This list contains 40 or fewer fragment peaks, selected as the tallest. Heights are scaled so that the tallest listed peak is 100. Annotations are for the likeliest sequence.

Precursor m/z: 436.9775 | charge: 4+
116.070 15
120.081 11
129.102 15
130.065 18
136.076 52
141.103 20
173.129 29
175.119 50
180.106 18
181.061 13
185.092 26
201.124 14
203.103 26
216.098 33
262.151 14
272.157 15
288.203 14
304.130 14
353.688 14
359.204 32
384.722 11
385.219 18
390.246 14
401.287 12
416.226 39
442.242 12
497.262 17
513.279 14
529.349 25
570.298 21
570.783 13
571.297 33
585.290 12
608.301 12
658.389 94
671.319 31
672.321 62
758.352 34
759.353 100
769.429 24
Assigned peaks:
y1+ 175.119
y2+ 262.151
y3+ 359.204
y3++ 180.106
y4+ 416.226
y5+ 513.279
y6+ 570.298
y8++ 442.242
b3+ 385.219
b4+ 571.297
y9-H2O++ 497.262
b9-NH3++ 608.301
imm(Y) 136.076
Proposed peptides:
1. IRDWYQK(+57.02)QGPGPSR - moderate, 70%
2. other - very low, 30%

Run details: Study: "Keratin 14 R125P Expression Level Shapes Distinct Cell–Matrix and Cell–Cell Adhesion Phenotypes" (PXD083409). Organism: Homo sapiens. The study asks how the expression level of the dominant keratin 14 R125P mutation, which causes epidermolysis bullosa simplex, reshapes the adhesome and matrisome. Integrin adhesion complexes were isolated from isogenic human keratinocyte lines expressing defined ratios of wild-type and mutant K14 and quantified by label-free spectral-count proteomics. Sample conditions: material: integrin adhesion complexes from keratinocytes; time: 72 h culture; extract: DTBP-crosslinked integrin adhesion complex isolation, in-gel trypsin digestion. The proteins underwent trypsin digestion. Instrument = Q Exactive HF.